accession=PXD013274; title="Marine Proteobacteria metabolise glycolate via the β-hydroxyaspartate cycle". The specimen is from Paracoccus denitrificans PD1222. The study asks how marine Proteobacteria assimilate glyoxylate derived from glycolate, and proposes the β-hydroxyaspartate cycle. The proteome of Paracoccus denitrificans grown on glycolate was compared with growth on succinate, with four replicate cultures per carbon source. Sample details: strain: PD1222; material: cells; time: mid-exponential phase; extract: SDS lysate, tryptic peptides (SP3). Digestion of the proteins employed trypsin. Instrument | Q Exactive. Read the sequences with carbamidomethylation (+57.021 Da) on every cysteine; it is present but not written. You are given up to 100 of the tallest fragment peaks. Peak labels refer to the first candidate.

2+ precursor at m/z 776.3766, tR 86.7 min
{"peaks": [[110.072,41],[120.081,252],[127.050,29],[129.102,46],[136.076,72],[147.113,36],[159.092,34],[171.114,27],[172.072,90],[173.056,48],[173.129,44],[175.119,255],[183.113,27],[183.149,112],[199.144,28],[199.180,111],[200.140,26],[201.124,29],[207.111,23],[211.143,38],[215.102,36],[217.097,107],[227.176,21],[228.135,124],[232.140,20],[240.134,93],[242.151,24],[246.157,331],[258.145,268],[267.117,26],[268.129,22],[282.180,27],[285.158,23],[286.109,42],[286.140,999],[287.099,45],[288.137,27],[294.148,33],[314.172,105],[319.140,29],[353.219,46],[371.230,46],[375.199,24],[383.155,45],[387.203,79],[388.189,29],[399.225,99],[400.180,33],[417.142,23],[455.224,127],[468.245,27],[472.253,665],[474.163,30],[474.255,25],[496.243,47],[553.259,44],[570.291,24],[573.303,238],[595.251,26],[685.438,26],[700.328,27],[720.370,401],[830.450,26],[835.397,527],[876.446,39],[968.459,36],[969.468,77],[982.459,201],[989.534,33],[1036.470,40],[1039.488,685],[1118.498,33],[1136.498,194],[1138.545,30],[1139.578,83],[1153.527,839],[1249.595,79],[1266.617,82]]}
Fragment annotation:
imm. F: 120.081
int NG: 172.072
b2: 173.056
y1: 175.119
int II-CO: 199.180
int IN-CO: 200.140
int II: 227.176
int IN: 228.135
y2: 246.157
a3: 258.145
b3-H2O: 268.129
int ING: 285.158
b3: 286.140
int NGF: 319.140
a4: 371.230
y3: 375.199
b4: 399.225
y4-NH3: 455.224
y4: 472.253
b5-NH3: 496.243
b6-NH3: 553.259
b6: 570.291
y5: 573.303
b7-NH3: 700.328
y6: 720.370
y7: 835.397
y8: 982.459
y9: 1039.488
y10-NH3: 1136.498
y10: 1153.527
y11-NH3: 1249.595
y11: 1266.617
Putative IDs:
1) GDIINGFDFTPEAR [confident]
Modified residues: none
Formula: C69H102N18O23
Theoretical neutral mass: 1550.7365 Da
Share of listed intensity explained: 78%
Bond coverage: 12 of 13
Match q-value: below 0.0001
From protein: Phospho-2-dehydro-3-deoxyheptonate aldolase (Pden_3934, A1B906)
Residues: 155-168
Taxon: Paracoccus denitrificans
Order taken from the database: G1-D2